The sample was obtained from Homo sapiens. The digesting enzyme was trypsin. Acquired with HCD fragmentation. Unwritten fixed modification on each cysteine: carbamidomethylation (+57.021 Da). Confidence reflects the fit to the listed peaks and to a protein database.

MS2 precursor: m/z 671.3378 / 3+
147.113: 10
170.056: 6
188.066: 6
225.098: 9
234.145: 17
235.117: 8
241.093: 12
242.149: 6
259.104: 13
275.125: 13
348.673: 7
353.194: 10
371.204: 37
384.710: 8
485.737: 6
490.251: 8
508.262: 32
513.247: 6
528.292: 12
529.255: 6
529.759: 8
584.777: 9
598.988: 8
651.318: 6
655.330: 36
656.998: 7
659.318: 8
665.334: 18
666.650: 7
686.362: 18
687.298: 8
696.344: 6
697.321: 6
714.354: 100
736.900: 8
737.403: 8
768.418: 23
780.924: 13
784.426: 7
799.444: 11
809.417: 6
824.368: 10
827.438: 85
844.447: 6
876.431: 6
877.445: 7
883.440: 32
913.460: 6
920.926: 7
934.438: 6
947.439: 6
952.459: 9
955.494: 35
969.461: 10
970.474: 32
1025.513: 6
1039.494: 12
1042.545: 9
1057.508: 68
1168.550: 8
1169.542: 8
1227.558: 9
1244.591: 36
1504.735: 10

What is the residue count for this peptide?
18 amino acid residues.

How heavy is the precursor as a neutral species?
That works out to 2010.992 Da: (m/z − 1.00728) × 3.

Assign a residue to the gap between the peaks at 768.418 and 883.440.
The peaks are 115.022 apart, matching aspartate (D) with residue mass 115.027.

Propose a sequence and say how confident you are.
(+43.01)-GSALRGELQSSDLFHHSK
Chance of being right: 99%

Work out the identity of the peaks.
m/z 714.354: b7
m/z 827.438: b8
m/z 1057.508: y9
m/z 371.204: y3
m/z 655.330: y5
m/z 1244.591: b12
m/z 955.494: b9
m/z 508.262: y4
m/z 970.474: y8
m/z 883.440: y7
m/z 768.418: y6
m/z 665.334: parent-H2O+++
m/z 686.362: a7
m/z 234.145: y2
m/z 259.104: b3
m/z 275.125: internal-HH
m/z 528.292: b5
m/z 1039.494: y9-H2O
m/z 241.093: b3-H2O
m/z 799.444: a8
m/z 1504.735: b14
m/z 353.194: y3-H2O
m/z 147.113: y1
m/z 225.098: internal-HS
m/z 584.777: y10-NH3++
m/z 952.459: y8-H2O
m/z 1227.558: b12-NH3
m/z 384.710: y6++
m/z 1168.550: y10-NH3
m/z 490.251: y4-H2O
m/z 529.759: y9++ 13C
m/z 348.673: b7-H2O++
m/z 877.445: y15++
m/z 513.247: b10-NH3++
m/z 529.255: y9++
m/z 809.417: b8-H2O
m/z 696.344: b7-H2O
m/z 485.737: y8++
m/z 697.321: b7-NH3
m/z 188.066: b2
m/z 170.056: b2-H2O
m/z 1025.513: b10-NH3
m/z 242.149: internal-LQ